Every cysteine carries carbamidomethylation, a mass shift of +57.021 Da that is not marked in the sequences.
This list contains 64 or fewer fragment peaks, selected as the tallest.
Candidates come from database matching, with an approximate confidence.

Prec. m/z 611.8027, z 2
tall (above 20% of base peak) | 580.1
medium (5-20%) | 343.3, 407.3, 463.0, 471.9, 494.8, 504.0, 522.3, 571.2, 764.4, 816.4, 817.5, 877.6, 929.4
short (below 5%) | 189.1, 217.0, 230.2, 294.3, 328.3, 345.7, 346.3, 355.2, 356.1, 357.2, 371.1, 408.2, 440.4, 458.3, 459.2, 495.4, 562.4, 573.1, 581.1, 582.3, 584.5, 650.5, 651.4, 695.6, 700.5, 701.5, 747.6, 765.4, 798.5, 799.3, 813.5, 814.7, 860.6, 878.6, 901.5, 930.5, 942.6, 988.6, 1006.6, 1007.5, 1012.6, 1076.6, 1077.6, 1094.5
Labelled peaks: y(2) at 294.3, y(3) at 407.3, y(4) at 522.3, y(5) at 650.5, y(6) at 764.4, y(7) at 877.6, y(8) at 1006.6, y(8)²⁺ at 504.0, b(2) at 217.0, b(3) at 346.3, b(4) at 459.2, b(7) at 816.4, b(8) at 929.4, b(9) at 1076.6, y(7)-NH3 at 860.6, b(7)-H2O at 798.5, y(3) M+1 at 408.2, y(5) M+1 at 651.4, y(6) M+1 at 765.4, b(7) M+1 at 817.5, y(7) M+1 at 878.6, b(8) M+1 at 930.5, y(8) M+1 at 1007.5, b(9) M+1 at 1077.6
Leading candidate: SEELNKDIM[+15.9949]K
Est. probability: 99%
Chemical formula: C50H87N13O20S; Mass error: -0.2 ppm; Explained intensity: 40%; Cleavages seen: 8 of 9; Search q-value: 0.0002; Source protein: ATP-dependent RNA helicase DbpA (dbpA, P42305); Residues: 396-405; Residues whose order the peaks leave open: S1-E2

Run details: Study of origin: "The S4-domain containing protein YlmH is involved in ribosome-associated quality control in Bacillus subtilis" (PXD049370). Source organism: Bacillus subtilis subsp. subtilis str. 168. Conditions of this sample: strain: 168; material: cells; medium: LB; extract: anti-FLAG affinity pull-down, in-gel tryptic digest. The peptides result from digestion with trypsin. Instrument of acquisition: Q Exactive Plus. Fragment masses are of low resolution, good to about 0.5 m/z.